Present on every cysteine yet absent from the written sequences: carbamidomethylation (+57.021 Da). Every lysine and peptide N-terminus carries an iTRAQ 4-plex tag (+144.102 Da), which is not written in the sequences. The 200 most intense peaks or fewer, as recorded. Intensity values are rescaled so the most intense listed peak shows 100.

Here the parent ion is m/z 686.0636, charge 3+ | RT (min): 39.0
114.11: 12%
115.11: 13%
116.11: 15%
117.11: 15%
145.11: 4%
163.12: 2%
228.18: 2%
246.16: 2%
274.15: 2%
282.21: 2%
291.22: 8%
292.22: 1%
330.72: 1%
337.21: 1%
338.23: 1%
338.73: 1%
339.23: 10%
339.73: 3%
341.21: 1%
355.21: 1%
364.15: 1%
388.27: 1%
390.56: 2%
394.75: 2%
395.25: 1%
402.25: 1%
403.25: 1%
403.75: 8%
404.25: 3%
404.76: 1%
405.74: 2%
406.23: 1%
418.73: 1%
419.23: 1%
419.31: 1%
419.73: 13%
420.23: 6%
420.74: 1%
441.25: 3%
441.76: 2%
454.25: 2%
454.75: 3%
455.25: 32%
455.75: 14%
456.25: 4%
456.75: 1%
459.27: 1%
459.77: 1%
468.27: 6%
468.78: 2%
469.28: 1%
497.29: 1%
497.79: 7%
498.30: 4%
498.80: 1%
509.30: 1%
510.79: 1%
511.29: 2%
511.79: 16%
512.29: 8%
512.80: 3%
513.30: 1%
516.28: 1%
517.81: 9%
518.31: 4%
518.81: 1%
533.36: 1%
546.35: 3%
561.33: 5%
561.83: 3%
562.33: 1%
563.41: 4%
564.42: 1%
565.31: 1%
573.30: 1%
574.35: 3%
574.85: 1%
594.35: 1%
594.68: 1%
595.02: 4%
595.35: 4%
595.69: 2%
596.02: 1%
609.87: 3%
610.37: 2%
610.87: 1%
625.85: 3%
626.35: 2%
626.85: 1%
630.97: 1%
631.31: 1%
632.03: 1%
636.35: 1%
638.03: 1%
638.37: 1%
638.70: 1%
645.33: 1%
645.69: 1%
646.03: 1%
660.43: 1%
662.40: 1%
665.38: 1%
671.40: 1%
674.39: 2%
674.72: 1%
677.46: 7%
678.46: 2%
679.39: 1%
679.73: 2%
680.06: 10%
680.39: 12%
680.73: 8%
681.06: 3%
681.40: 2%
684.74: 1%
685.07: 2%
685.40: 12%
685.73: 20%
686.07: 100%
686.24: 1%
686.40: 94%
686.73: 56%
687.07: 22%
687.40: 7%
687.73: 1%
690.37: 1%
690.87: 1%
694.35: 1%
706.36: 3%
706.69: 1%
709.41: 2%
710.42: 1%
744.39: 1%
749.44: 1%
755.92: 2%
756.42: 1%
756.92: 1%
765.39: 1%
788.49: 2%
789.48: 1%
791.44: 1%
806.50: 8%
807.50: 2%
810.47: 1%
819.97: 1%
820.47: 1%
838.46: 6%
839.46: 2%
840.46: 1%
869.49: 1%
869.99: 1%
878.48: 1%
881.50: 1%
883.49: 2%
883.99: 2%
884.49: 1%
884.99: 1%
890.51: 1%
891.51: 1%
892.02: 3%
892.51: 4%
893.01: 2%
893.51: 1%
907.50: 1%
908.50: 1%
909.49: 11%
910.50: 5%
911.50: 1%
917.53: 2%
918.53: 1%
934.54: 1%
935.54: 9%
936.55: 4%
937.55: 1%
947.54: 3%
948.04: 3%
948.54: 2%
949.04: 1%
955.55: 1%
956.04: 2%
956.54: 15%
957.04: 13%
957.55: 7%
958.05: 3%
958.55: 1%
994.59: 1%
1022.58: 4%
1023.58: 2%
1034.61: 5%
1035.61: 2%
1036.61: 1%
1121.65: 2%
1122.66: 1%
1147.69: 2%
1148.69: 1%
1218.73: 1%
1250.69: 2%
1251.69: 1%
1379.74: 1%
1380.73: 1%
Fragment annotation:
114.11  reporter
115.11  reporter
116.11  reporter
117.11  reporter
145.11  intact tag
246.16  a1
274.15  b1
282.21  y2²⁺
291.22  y1
292.22  y1 13C
330.72  y3-NH3²⁺
339.23  y3²⁺
339.73  y3²⁺ 13C
355.21  b3²⁺
364.15  YEA internal
394.75  y4-H2O²⁺
395.25  y4-H2O²⁺ 13C
403.75  y4²⁺
404.25  y4²⁺ 13C
404.76  y4²⁺ 13C2
419.73  b4²⁺
420.23  b4²⁺ 13C
420.74  b4²⁺ 13C2
455.25  b5²⁺
455.75  b5²⁺ 13C
456.25  b5²⁺ 13C2
456.75  b5²⁺ 13C3
459.27  y5-H2O²⁺
459.77  y5-H2O²⁺ 13C
468.27  y5²⁺
468.78  y5²⁺ 13C
469.28  y5²⁺ 13C2
509.30  y6-NH3²⁺
511.79  b6²⁺
512.29  b6²⁺ 13C
512.80  b6²⁺ 13C2
513.30  b6²⁺ 13C3
516.28  ENK internal
517.81  y6²⁺
518.31  y6²⁺ 13C
518.81  y6²⁺ 13C2
546.35  b2
561.33  b7²⁺
561.83  b7²⁺ 13C
562.33  b7²⁺ 13C2
563.41  y2
564.42  y2 13C
565.31  KYE internal
574.35  y7²⁺
574.85  y7²⁺ 13C
595.02  y11³⁺
595.35  y11³⁺ 13C
595.69  y11³⁺ 13C2
596.02  y11³⁺ 13C3
609.87  y8²⁺
610.37  y8²⁺ 13C
610.87  y8²⁺ 13C2
625.85  b8²⁺
626.35  b8²⁺ 13C
626.85  b8²⁺ 13C2
636.35  KYEA internal
645.33  EENK internal
660.43  y3-NH3
665.38  y9-H2O²⁺
674.39  y9²⁺
677.46  y3
678.46  y3 13C
680.06  p-H2O³⁺
680.39  p-H2O³⁺ 13C
680.73  p-H2O³⁺ 13C2
681.06  p-H2O³⁺ 13C3
686.07  p³⁺
686.40  p³⁺ 13C
686.73  p³⁺ 13C2
687.07  p³⁺ 13C3
690.37  b9²⁺
690.87  b9²⁺ 13C
709.41  b3
710.42  b3 13C
755.92  y10²⁺
756.42  y10²⁺ 13C
756.92  y10²⁺ 13C2
788.49  y4-H2O
789.48  y4-H2O 13C
806.50  y4
807.50  y4 13C
810.47  a4
838.46  b4
839.46  b4 13C
840.46  b4 13C2
881.50  a5
883.49  b11²⁺
883.99  b11²⁺ 13C
884.49  b11²⁺ 13C2
884.99  b11²⁺ 13C3
892.02  y11²⁺
909.49  b5
910.50  b5 13C
911.50  b5 13C2
917.53  y5-H2O
918.53  y5-H2O 13C
935.54  y5
936.55  y5 13C
937.55  y5 13C2
994.59  a6
1022.58  b6
1023.58  b6 13C
1034.61  y6
1035.61  y6 13C
1036.61  y6 13C2
1121.65  b7
1122.66  b7 13C
1147.69  y7
1148.69  y7 13C
1218.73  y8
1250.69  b8
1251.69  b8 13C
1379.74  b9
1380.73  b9 13C
Peptide: EKYEAIVEENKK
Chance of being right: 99%
Monoisotopic mass: 2055.1699 Da
Error: -0.5 ppm
Intensity explained: 79%
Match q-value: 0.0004
Source protein: c-Myc-binding protein (MYCBP, Q99417)
Position in protein: 74-85
Organism: Homo sapiens
Precursor neutral mass: 2055.169 Da
Stretches of unproven order: none

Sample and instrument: Source species: Homo sapiens. Sample details: strain: HCT116; material: cells; health: colorectal cancer; itraq mix: metastatic clone (116, 117) vs non-metastatic parent clone (114, 115). Proteins were digested with trypsin. Instrument | LTQ Orbitrap Velos.